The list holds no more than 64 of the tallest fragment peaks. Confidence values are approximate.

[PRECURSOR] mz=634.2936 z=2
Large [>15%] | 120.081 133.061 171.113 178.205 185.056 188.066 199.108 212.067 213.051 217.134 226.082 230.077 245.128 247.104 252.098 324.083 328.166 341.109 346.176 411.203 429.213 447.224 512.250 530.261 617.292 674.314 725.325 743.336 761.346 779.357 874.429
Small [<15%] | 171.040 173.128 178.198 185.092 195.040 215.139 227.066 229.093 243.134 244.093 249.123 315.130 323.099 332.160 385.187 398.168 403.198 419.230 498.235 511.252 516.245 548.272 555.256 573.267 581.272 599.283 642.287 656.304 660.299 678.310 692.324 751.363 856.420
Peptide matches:
  TPFTTSGSLENN | 99%
Molecular formula: C53H82N14O22
Theoretical neutral mass: 1266.5728 Da
Precursor mass error: -0.1 ppm
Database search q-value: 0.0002
From protein: Cysteine dioxygenase type 1 (Cdo1, P60334)
Precursor neutral mass: 1266.573 Da
Order not fixed by the main ion series: T1-P2, S6-G7, L9-E10
Peak annotations:
120.08 → imm. F
133.06 → y1
171.11 → a2
199.11 → b2
215.14 → LE-CO internal
217.13 → PF-CO internal
226.08 → EN-H2O internal
229.09 → y2-H2O
230.08 → y2-NH3
243.13 → LE internal
244.09 → EN internal
245.13 → PF internal
247.10 → y2
249.12 → FT internal
328.17 → b3-H2O
346.18 → b3
419.23 → a4
429.21 → b4-H2O
447.22 → b4
530.26 → b5-H2O
548.27 → b5
617.29 → b6-H2O
674.31 → b7-H2O
692.32 → b7
751.36 → a8
761.35 → b8-H2O
779.36 → b8
874.43 → b9-H2O

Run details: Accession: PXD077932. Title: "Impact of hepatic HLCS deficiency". Derived from Mus musculus. Sample details: run type: fraction series; material: liver; genotype: Hlcs floxed; time: 24 h fasted; tmt mix: eGFP-injected control and iCre-injected Hlcs liver knockout; fraction: 18. Proteolytic enzyme: trypsin. The instrument in this experiment was Orbitrap Fusion Lumos; ions were fragmented by HCD.